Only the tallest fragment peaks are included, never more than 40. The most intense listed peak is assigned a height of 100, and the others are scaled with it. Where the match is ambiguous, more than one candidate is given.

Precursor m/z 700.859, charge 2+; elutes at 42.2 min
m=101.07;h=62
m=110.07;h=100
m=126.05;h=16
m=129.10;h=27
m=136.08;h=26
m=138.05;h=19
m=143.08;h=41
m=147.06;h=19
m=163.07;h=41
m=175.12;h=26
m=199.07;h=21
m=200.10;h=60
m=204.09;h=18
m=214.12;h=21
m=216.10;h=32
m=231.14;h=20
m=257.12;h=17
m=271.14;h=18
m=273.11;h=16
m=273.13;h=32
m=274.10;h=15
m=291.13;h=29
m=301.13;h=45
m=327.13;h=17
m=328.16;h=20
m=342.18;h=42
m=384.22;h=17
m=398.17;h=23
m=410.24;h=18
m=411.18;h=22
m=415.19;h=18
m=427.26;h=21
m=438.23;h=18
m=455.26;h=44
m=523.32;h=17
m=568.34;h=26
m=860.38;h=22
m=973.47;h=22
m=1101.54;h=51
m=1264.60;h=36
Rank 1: AAAQLLQSQAQQSG
Confidence: firm, 99%
Formula: C57H97N19O22
Calculated monoisotopic mass: 1399.7056 Da
Source protein: Septin-11 (SEPTIN11, Q9NVA2)
Order not fixed by the main ion series: Q7-Q11, S13-G14
Matched peaks:
- y2, 163.07
- y3, 291.13
- b2, 143.08
- b3, 214.12
- b4, 342.18
- b5, 455.26
- b6, 568.34
- y3-NH3, 274.10
- b5-NH3, 438.23
- a5, 427.26
- internal AAQ, 271.14
- internal QAQ, 328.16
- internal AAQL, 384.22
- internal QSQA, 415.19
- Q immonium, 101.07

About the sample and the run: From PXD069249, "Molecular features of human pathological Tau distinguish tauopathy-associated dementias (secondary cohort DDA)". Taxonomy: Homo sapiens. Sample conditions: material: brain tissue, Brodmann area 39; extract: sarkosyl-insoluble fraction; clinical group: corticobasal degeneration. Protease used: trypsin. MS instrument: Q Exactive HF | fragmentation: HCD.